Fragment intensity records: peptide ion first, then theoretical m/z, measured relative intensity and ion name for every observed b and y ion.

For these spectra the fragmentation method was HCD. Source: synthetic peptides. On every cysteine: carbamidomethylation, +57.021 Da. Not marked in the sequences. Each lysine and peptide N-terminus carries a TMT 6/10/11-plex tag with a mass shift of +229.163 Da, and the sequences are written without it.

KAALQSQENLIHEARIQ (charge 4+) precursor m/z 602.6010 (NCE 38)
147.076 (9.0) (y1)
260.160 (3.0) (y2)
294.218 (4.0) (b1++)
329.736 (4.0) (b2++)
365.255 (20.0) (b3++)
377.204 (48.0) (y6++)
416.262 (3.0) (y3)
421.797 (29.0) (b4++)
433.746 (5.0) (y7++)
485.826 (62.0) (b5++)
487.299 (40.0) (y4)
490.288 (2.0) (y8++)
529.342 (34.0) (b6++)
547.309 (3.0) (y9++)
587.428 (3.0) (b1)
593.371 (47.0) (b7++)
598.021 (1.0) (b12+++)
616.341 (46.0) (y5)
641.035 (1.0) (b13+++)
657.893 (73.0) (b8++)
664.714 (1.0) (b14+++)
714.914 (100.0) (b9++)
729.502 (4.0) (b3)
753.400 (89.0) (y6)
771.456 (19.0) (b10++)
827.998 (2.0) (b11++)
842.586 (5.0) (b4)
866.484 (23.0) (y7)
970.645 (4.0) (b5)
979.568 (4.0) (y8)
1057.677 (2.0) (b6)
1093.611 (4.0) (y9)
1222.654 (2.0) (y10)

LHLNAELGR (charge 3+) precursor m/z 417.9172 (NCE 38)
175.119 (20.0) (y1)
232.140 (13.0) (y2)
240.660 (27.0) (b2++)
297.202 (5.0) (b3++)
343.254 (100.0) (b1)
345.224 (36.0) (y3)
354.224 (17.0) (b4++)
389.742 (4.0) (b5++)
474.267 (12.0) (y4)
480.313 (76.0) (b2)
545.304 (19.0) (y5)
593.397 (3.0) (b3)
659.347 (18.0) (y6)
772.431 (3.0) (y7)

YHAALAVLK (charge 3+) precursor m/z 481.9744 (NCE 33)
245.184 (1.0) (y2++)
265.650 (31.0) (b2++)
301.168 (60.0) (b3++)
336.687 (100.0) (b4++)
376.276 (47.0) (y1)
393.234 (58.0) (b1)
428.748 (28.0) (b6++)
489.360 (69.0) (y2)
530.292 (21.0) (b2)
588.428 (33.0) (y3)
601.330 (10.0) (b3)
659.465 (30.0) (y4)
672.367 (25.0) (b4)
772.549 (8.0) (y5)
785.451 (5.0) (b5)
843.586 (2.0) (y6)
856.488 (7.0) (b6)

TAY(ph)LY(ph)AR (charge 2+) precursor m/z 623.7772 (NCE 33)
175.119 (100.0) (y1)
246.156 (39.0) (y2)
331.218 (48.0) (b1)
402.255 (32.0) (b2)
489.186 (13.0) (y3)
602.270 (50.0) (y4)
645.285 (30.0) (b3)
758.369 (45.0) (b4)
845.299 (19.0) (y5)
916.337 (35.0) (y6)
1001.398 (37.0) (b5)
1072.436 (35.0) (b6)

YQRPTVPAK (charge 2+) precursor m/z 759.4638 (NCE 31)
376.276 (47.0) (y1)
393.234 (20.0) (b1)
499.321 (9.0) (y7++)
521.292 (14.0) (b2)
544.366 (100.0) (y3)
677.393 (63.0) (b3)
841.534 (82.0) (y6)
875.494 (7.0) (b5)
974.562 (43.0) (b6)
997.636 (9.0) (y7)
1125.694 (13.0) (y8)
1142.652 (25.0) (b8)

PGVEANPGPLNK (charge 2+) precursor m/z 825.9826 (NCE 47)
327.223 (5.0) (b1)
376.276 (56.0) (y1)
384.244 (100.0) (b2)
483.313 (64.0) (b3)
490.319 (39.0) (y2)
603.403 (5.0) (y3)
612.355 (79.0) (b4)
683.393 (23.0) (b5)
700.456 (22.0) (y4)
757.477 (11.0) (y5)
797.435 (29.0) (b6)
854.530 (22.0) (y6)
894.488 (2.0) (b7)
951.510 (4.0) (b8)

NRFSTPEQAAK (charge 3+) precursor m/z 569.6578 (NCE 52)
250.661 (35.6) (b2++)
324.195 (6.9) (b3++)
344.213 (48.3) (b1)
367.711 (11.5) (b4++)
376.276 (100.0) (y1)
418.235 (10.3) (b5++)
447.313 (81.6) (y2)
466.761 (8.0) (b6++)
500.314 (16.1) (b2)
518.350 (55.2) (y3)
531.282 (26.4) (b7++)
595.312 (10.3) (b8++)
646.409 (17.2) (y4)
734.415 (6.9) (b4)
835.462 (8.0) (b5)
872.504 (9.2) (y6)
1061.558 (11.5) (b7)

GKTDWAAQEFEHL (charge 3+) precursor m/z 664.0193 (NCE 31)
269.161 (47.0) (y2)
322.728 (1.0) (b2++)
398.203 (7.0) (y3)
430.766 (55.0) (b4++)
523.805 (7.0) (b5++)
545.272 (4.0) (y4)
559.324 (16.0) (b6++)
594.843 (17.0) (b7++)
658.872 (28.0) (b8++)
674.314 (2.0) (y5)
723.393 (69.0) (b9++)
796.927 (38.0) (b10++)
802.373 (1.0) (y6)
852.433 (3.0) (y12++)
861.449 (100.0) (b11++)
873.410 (2.0) (y7)
1046.604 (1.0) (b5)
1117.641 (2.0) (b6)
1130.526 (7.0) (y9)
1188.678 (2.0) (b7)

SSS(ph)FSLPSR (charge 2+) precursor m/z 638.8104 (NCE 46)
175.119 (100.0) (y1)
262.151 (7.0) (y2)
280.164 (2.0) (y5++)
317.202 (45.0) (b1)
359.204 (53.0) (y3)
404.234 (20.0) (b2)
472.288 (14.0) (y4)
559.320 (11.0) (y5)
706.388 (6.0) (y6)

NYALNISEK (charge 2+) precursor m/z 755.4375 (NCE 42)
344.213 (100.0) (b1)
376.276 (39.0) (y1)
505.318 (15.0) (y2)
507.276 (71.0) (b2)
578.314 (72.0) (b3)
592.350 (34.0) (y3)
691.398 (30.0) (b4)
705.434 (12.0) (y4)
805.441 (39.0) (b5)
819.477 (12.0) (y5)
918.525 (5.0) (b6)
932.561 (6.0) (y6)
1003.599 (4.0) (y7)
1005.557 (2.0) (b7)
1166.662 (2.0) (y8)

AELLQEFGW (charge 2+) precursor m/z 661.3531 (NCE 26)
205.097 (37.0) (y1)
262.119 (50.0) (y2)
409.187 (10.0) (y3)
430.250 (5.0) (b2)
543.334 (23.0) (b3)
656.418 (45.0) (b4)
784.477 (39.0) (b5)
913.519 (100.0) (b6)
1060.588 (41.0) (b7)
1117.609 (41.0) (b8)

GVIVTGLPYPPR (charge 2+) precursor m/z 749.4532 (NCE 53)
175.119 (38.0) (y1)
272.172 (13.0) (y2)
287.192 (86.0) (b1)
369.224 (24.0) (y3)
386.260 (100.0) (b2)
499.344 (89.0) (b3)
532.288 (3.0) (y4)
598.413 (34.0) (b4)
629.341 (6.0) (y5)
699.460 (20.0) (b5)
756.482 (35.0) (b6)
869.566 (4.0) (b7)